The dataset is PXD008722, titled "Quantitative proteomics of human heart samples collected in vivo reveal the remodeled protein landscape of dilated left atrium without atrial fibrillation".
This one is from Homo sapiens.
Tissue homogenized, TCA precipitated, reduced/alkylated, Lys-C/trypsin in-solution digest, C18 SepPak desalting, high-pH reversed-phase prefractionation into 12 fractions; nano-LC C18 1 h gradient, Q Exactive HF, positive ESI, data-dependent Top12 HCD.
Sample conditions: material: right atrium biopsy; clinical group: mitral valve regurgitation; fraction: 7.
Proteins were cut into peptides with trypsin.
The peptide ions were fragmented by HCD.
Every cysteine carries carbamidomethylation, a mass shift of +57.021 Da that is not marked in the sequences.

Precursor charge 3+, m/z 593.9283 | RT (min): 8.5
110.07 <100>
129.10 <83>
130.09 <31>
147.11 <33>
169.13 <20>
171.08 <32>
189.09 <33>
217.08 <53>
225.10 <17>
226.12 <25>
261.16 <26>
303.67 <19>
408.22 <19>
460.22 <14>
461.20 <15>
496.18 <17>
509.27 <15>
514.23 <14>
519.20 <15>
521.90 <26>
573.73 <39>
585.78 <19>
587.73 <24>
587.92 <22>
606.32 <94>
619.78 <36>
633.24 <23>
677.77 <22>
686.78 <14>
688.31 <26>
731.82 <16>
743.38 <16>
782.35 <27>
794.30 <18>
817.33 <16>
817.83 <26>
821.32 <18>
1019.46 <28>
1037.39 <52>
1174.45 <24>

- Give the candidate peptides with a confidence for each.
  TDTSHHDQDHPTFNK
Conf.: 0.99
Other possibilities: none in contention

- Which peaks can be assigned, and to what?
  110.07 is imm(H), 129.10 is y_1-H2O, 130.09 is y_1-NH3, 147.11 is y_1, 189.09 is a_2, 217.08 is b_2, 225.10 is internal SH, 261.16 is y_2, 303.67 is y_5++, 408.22 is y_3, 460.22 is internal PTFN, 496.18 is internal HDQD, 509.27 is y_4, 519.20 is b_9++, 521.90 is y_13+++, 587.73 is b_10++, 587.92 is precursor-H2O+++, 606.32 is y_5, 619.78 is y_10++, 677.77 is b_12-H2O++, 686.78 is b_12++, 688.31 is y_11++, 731.82 is y_12++, 743.38 is y_6, 782.35 is y_13++, 794.30 is b_7, 817.33 is b_14++, 817.83 is b_14++ M+1, 1037.39 is b_9, 1174.45 is b_10